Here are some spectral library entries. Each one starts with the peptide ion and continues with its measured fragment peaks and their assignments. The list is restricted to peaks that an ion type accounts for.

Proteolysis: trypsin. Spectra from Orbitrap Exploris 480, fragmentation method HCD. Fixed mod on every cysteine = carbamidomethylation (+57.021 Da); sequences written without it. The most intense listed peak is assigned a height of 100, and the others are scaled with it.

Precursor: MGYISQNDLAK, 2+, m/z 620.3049
101.071 24 imm Q
104.053 33 imm M
129.102 16 y1-H2O+
136.076 99 imm Y
147.113 15 y1+
189.069 19 b2+
330.137 11 internal SQN
352.132 52 b3+
560.302 10 y5+
688.361 9 y6+
775.392 100 y7+
888.476 40 y8+
1051.535 9 y9+
1108.561 24 y10+
P(correct): 0.99

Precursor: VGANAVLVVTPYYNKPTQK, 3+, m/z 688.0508
101.071 21 imm Q
129.102 63 a2+
136.076 27 imm Y
147.113 27 y1+
157.097 39 b2+
228.135 16 b3+
312.228 19 internal VLV
396.184 29 b5-NH3+
413.209 29 b5+
473.273 20 y4+
569.797 44 y9++
620.318 21 y10++
625.371 16 b7+
719.392 15 y12++
775.934 31 y13++
825.465 15 y14++
878.478 16 y7+
1138.587 100 y9+
1239.637 44 y10+
1338.706 27 y11+
P(correct): 0.99